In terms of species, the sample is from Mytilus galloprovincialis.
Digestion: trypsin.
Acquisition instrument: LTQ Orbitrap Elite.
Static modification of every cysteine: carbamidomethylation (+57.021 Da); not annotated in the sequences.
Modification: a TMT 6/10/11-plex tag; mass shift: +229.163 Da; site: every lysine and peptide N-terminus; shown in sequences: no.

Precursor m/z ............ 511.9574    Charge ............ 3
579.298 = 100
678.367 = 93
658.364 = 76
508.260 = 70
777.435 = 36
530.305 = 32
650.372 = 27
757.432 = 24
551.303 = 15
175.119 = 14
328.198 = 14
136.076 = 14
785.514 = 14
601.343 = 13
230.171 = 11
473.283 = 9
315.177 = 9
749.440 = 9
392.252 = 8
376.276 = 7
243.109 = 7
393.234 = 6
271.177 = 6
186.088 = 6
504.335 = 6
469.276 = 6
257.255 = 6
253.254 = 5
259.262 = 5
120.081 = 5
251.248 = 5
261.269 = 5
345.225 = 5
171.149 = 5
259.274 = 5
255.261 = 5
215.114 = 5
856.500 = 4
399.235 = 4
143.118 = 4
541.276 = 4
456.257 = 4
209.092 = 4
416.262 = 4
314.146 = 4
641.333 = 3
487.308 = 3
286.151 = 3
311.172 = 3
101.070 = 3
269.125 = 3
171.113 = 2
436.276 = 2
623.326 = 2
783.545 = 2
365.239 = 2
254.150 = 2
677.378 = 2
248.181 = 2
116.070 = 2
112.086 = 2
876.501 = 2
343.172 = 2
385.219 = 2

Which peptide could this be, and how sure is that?
  YDAVVVGAGGAGLR (very high, 99%)

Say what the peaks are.
112.09 = R-NH3 immonium; 136.08 = Y immonium; 143.12 = int AV-CO; 171.11 = int AV; 175.12 = y1; 186.09 = int GAG; 230.17 = whole tag; 243.11 = int GAGG; 271.18 = y2-NH3; 328.20 = y3-NH3; 345.23 = y3; 365.24 = a1; 393.23 = b1; 399.24 = y4-NH3; 416.26 = y4; 456.26 = y5-NH3; 473.28 = y5; 508.26 = b2; 530.31 = y6; 551.30 = a3; 579.30 = b3; 601.34 = y7; 641.33 = y8-NH3; 650.37 = a4; 658.36 = y8; 678.37 = b4; 749.44 = a5; 757.43 = y9; 777.44 = b5; 856.50 = y10; 876.50 = b6

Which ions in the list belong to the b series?
b1, b2, b3, b4, b5 and b6.

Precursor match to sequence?
Theoretical m/z 511.9577; mass error -0.7 ppm.